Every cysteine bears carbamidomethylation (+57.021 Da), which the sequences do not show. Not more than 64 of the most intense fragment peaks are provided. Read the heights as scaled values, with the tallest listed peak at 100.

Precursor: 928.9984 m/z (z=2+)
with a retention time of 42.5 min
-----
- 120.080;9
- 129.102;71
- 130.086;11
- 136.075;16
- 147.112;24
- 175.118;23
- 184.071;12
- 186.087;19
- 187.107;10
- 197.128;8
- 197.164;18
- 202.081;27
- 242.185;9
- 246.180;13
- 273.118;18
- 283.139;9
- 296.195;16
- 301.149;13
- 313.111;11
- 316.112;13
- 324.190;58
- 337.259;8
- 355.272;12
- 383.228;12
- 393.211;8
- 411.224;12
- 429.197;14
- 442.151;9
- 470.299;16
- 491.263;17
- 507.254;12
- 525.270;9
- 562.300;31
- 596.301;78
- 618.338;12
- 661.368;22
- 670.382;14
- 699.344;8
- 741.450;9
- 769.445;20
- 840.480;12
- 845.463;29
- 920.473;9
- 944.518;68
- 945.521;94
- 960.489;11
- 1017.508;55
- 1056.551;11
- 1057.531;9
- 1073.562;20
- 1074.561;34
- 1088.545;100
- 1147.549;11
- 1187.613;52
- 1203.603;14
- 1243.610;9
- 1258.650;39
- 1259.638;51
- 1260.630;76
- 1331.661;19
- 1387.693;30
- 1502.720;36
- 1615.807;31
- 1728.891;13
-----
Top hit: KLLDEAVAGDNIGCLLR
Reliability: 0.99
Close rivals: none in contention
Modifications: only the fixed ones
Bonds covered: 12 of 16
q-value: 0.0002
Precursor neutral mass: 1855.982 Da
Residues whose order the peaks leave open: N11-I12, G13-L16
Peak annotations: 175.118 = y1, 242.185 = b2, 316.112 = internal DEA, 337.259 = b3-H2O, 355.272 = b3, 429.197 = internal LDEA, 470.299 = b4, 618.338 = y5, 670.382 = b6, 741.450 = a7, 769.445 = b7, 840.480 = b8, 845.463 = y7, 920.473 = prec-NH3++, 960.489 = y8, 1017.508 = y9, 1088.545 = y10, 1187.613 = y11, 1258.650 = y12, 1387.693 = y13, 1502.720 = y14, 1615.807 = y15, 1728.891 = y16

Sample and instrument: Sample details: organism: human gut metagenome; material: feces (ex vivo cultured gut microbiota). The digesting enzyme was trypsin. Peptides were fragmented with HCD and the spectra were recorded on Orbitrap Exploris 480.